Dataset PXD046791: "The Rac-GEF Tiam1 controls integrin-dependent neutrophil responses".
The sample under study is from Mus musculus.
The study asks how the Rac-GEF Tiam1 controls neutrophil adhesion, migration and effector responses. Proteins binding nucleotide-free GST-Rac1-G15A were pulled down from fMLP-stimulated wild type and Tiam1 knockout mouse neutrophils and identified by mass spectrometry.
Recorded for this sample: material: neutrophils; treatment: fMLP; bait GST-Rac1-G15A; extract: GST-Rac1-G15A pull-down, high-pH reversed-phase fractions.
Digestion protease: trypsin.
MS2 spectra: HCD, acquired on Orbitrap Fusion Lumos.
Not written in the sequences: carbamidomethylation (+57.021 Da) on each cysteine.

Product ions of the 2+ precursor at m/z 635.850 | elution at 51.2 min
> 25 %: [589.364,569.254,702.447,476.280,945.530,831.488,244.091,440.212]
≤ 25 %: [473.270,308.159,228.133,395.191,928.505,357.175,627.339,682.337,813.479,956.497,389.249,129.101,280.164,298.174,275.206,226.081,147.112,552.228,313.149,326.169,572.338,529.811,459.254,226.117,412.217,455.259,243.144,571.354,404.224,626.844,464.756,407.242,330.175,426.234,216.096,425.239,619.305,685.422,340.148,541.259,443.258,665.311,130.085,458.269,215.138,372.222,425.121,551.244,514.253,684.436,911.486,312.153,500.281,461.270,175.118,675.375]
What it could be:
1. [Gln->pyro-Glu]-QTINEILSNKK: 99%
Modifications: cyclisation to pyroglutamate on the N-terminus | Calculated mass: 1269.6929 Da | Protein match: Protein-arginine deiminase type-4 (Padi4, Q9Z183) | Neutral mass: 1269.685 Da
Peak labels: 129.10 -> y1-H2O, 130.09 -> y1-NH3, 147.11 -> y1, 215.14 -> int(TI), 216.10 -> int(NE-CO), 226.08 -> int(NE-H2O), 228.13 -> int(IN), 243.14 -> int(NK), 244.09 -> int(NE), 275.21 -> y2, 298.17 -> a3, 308.16 -> b3-H2O, 326.17 -> b3, 330.18 -> int(SNK), 357.18 -> int(INE), 372.22 -> y3-NH3, 389.25 -> y3, 407.24 -> y7-H2O(2+), 412.22 -> a4, 440.21 -> b4, 443.26 -> int(LSNK), 458.27 -> y4-H2O, 459.25 -> y4-NH3, 464.76 -> y8-NH3(2+), 473.27 -> y8(2+), 476.28 -> y4, 529.81 -> y9(2+), 541.26 -> a5, 551.24 -> b5-H2O, 552.23 -> b5-NH3, 569.25 -> b5, 571.35 -> y5-H2O, 572.34 -> y5-NH3, 589.36 -> y5, 626.84 -> precursor-H2O(2+), 627.34 -> precursor-NH3(2+), 665.31 -> b6-NH3, 682.34 -> b6, 684.44 -> y6-H2O, 685.42 -> y6-NH3, 702.45 -> y6, 813.48 -> y7-H2O, 831.49 -> y7, 928.51 -> y8-NH3, 945.53 -> y8